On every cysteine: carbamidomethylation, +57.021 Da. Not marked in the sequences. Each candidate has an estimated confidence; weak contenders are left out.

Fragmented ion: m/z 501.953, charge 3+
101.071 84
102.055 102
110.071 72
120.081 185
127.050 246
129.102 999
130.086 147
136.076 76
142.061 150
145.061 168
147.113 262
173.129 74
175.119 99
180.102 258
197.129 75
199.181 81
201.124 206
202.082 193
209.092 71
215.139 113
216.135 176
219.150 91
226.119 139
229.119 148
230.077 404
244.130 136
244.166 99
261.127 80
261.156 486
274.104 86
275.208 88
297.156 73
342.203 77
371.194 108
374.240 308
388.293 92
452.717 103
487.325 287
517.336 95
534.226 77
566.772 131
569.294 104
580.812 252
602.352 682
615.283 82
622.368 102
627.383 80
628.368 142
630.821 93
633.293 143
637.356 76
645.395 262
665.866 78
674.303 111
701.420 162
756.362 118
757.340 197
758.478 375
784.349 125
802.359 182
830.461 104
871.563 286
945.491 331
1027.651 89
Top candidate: LM(+15.99)TDGVLLQELKK
P(correct): 0.99
Modifications: oxidation on M2; Chemical formula: C66H118N16O21S; Intensity explained: 36%; Bonds covered: 10 of 12; Order taken from the database: L1-M2, T3-D4
Ions assigned:
- Q immonium, 101.071
- E immonium, 102.055
- y1-H2O, 129.102
- y1-NH3, 130.086
- y1, 147.113
- b2-CH4SO, 197.129
- b2, 261.127
- TDG internal, 274.104
- y2, 275.208
- LQE internal, 371.194
- y3, 388.293
- y4, 517.336
- b5, 534.226
- b6-CH4SO, 569.294
- b6-H2O, 615.283
- y11^2, 622.368
- y5-H2O, 627.383
- y5-NH3, 628.368
- b6, 633.293
- y5, 645.395
- y6, 758.478
- y7, 871.563
- y9, 1027.651

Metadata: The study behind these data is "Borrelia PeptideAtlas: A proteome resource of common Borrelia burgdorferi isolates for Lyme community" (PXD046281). This sample is of Borreliella burgdorferi origin. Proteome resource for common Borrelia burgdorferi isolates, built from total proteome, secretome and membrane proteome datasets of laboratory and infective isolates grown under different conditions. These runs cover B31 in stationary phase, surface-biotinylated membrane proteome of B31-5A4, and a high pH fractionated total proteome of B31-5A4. Recorded for this sample: run type: fraction series; strain: B31-5A4; extract: total proteome, high pH reversed-phase fractionation; fraction: fraction 8.